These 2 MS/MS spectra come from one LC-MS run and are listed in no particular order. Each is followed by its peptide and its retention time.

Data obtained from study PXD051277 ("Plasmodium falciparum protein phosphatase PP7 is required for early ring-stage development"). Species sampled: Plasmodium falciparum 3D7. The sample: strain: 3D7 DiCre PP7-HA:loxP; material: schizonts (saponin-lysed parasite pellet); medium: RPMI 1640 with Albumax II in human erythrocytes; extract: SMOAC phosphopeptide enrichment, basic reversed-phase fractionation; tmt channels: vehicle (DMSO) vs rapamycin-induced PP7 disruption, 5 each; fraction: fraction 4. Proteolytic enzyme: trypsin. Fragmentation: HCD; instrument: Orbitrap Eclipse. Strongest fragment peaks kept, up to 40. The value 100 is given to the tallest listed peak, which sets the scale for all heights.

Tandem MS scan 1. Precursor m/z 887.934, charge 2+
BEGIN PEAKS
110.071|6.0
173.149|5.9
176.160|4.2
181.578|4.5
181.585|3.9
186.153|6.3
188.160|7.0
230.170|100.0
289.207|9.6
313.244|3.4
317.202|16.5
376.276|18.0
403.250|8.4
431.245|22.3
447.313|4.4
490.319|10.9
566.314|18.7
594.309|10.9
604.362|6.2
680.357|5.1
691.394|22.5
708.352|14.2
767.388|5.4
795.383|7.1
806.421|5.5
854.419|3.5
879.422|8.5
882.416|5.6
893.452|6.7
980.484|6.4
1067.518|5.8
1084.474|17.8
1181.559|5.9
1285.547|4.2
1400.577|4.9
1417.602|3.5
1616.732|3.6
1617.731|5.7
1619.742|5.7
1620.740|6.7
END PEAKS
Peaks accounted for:
230.170 intact tag
289.207 a1
317.202 b1
376.276 y1
403.250 a2
431.245 b2
490.319 y2
566.314 a3
594.309 b3
604.362 y3
680.357 a4
691.394 y4
708.352 b4
767.388 a5
795.383 b5
806.421 y5
854.419 a6
879.422 precursor-NH3^2+
882.416 b6
893.452 y6
980.484 y7
1067.518 y8
1084.474 b8
1181.559 y9
1285.547 b10
Call: [+229.1629]-SNYNSSSDSNNK[+229.1629]
Reliability: 0.99
Recorded at 23.9 min

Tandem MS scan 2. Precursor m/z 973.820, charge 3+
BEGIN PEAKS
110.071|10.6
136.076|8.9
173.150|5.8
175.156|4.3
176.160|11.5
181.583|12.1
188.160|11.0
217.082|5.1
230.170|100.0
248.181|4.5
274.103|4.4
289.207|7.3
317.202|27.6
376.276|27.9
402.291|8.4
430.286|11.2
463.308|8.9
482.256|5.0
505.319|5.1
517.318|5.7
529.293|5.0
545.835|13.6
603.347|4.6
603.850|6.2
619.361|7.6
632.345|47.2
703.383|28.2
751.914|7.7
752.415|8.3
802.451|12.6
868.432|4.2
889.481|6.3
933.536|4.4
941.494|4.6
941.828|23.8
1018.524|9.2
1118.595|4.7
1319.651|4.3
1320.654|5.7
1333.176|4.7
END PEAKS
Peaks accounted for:
217.082 internal SE
230.170 intact tag
274.103 internal SDA
289.207 a1
317.202 b1
376.276 y1
402.291 a2
430.286 b2
505.319 y2
517.318 b3
545.835 y5^2+
603.347 y6^2+
603.850 y6^2+ isotope
619.361 y3
632.345 b4
703.383 b5
751.914 y9-H3PO4^2+
752.415 y9-H3PO4^2+ isotope
802.451 b6
889.481 b7
1018.524 b8
1319.651 b11
1320.654 b11 isotope
Call: [+229.1629]-SISDAVSEVSDLS[+79.9663]DDNK[+229.1629]NEK[+229.1629]
Reliability: 0.98
Recorded at 94.3 min